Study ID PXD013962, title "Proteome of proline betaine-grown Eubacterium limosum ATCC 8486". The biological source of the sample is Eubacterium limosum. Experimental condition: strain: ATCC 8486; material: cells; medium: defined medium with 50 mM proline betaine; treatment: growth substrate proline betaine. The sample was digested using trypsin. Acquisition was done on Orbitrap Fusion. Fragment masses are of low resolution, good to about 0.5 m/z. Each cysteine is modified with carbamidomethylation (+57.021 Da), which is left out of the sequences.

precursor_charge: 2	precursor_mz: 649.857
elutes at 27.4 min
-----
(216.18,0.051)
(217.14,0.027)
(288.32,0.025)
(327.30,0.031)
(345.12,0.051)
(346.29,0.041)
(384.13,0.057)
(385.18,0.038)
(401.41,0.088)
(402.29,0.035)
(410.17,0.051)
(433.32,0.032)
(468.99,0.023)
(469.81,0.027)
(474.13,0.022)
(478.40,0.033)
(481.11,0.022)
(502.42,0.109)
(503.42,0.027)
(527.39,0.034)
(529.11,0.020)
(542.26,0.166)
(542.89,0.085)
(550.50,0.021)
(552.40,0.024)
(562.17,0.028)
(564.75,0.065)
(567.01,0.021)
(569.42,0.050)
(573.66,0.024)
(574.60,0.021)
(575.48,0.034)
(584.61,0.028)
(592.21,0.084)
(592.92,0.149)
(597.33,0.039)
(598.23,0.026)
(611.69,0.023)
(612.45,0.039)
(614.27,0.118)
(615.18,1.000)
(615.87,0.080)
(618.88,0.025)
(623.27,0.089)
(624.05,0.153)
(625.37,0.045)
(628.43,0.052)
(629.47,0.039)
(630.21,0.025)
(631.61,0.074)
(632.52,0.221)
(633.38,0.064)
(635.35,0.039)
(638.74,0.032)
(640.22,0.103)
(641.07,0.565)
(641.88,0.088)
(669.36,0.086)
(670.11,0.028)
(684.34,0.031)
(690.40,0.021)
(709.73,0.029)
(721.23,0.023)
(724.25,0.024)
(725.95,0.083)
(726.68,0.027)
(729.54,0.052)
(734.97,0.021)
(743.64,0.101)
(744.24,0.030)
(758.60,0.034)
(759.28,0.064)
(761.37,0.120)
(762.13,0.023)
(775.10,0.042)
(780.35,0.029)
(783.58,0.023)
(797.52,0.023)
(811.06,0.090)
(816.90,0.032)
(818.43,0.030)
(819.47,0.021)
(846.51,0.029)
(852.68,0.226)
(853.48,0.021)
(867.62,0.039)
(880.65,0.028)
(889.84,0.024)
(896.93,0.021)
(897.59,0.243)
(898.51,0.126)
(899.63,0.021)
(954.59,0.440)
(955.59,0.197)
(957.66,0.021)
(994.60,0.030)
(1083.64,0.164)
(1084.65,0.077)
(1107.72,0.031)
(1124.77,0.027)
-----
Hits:
* NTEGPANLTLLR	0.99
Modified residues: none | Formula: C55H95N17O19 | Theoretical neutral mass: 1297.6990 Da | Cleavages seen: 10 of 11 | Species: Eubacterium limosum | Measured neutral mass: 1297.699 Da
Labelled peaks: b2 216.18, y2 288.32, b3-H2O 327.30, b3 345.12, y3 401.41, y4 502.42, y4+i 503.42, y10^2 or a6 542.26, y11^2 592.92, y5 615.18, parent-H2O^2 641.07, b7 684.34, y6 729.54, b8-NH3 780.35, b8 797.52, y8 897.59, y9 954.59, y9+i 955.59, b10-NH3 994.60, y10 1083.64, y10+i 1084.65, b11 1124.77